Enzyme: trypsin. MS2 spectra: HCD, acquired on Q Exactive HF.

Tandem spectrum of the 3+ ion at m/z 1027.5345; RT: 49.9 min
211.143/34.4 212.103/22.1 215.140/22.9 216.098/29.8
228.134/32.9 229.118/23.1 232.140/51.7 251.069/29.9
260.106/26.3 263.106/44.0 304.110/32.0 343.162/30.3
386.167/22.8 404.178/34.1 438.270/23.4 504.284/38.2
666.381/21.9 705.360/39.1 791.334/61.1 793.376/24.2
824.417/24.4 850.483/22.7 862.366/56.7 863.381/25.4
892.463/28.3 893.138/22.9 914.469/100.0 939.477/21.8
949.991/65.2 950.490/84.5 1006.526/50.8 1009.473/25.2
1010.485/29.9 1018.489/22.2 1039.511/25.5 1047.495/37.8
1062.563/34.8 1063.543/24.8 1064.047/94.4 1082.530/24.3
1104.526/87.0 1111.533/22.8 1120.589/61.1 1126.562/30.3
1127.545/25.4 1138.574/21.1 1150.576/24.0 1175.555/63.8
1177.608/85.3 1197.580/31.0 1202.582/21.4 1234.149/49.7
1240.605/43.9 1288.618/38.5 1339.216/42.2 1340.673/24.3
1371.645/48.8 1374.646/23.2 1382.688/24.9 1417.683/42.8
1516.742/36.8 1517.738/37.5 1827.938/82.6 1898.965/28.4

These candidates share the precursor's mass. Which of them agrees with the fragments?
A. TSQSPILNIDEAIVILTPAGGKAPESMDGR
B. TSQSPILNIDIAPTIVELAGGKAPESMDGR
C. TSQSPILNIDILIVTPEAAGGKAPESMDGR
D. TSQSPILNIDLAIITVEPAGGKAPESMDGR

Selected: B, TSQSPILNIDIAPTIVELAGGKAPESMDGR. Matches (b and y ions) = 13 for A, 20 for B, 15 for C and 17 for D.

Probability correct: 99%
Assigned peaks: y2+ (232.140), y7+ (791.334), y8+ (862.366), y10+ (1047.495), y11+ (1104.526), y12+ (1175.555), y13+ (1288.618), y14+ (1417.683), y15+ (1516.742), y18+ (1827.938), y18++ (914.469), y19+ (1898.965), y19++ (949.991), y20++ (1006.526), y21++ (1064.047), y22++ (1120.589), y23++ (1177.608), y24++ (1234.149), y26++ (1339.216), b4+ (404.178), b4-H2O+ (386.167), b8-NH3+ (824.417), int(PI) (211.143), int(TI) (215.140), int(SQ) (216.098), int(LN) (228.134), int(ID) (229.118), int(NID) (343.162), int(PILN) (438.270), int(PILNID) (666.381), y19++ iso1 (950.490), y15+ iso1 (1517.738)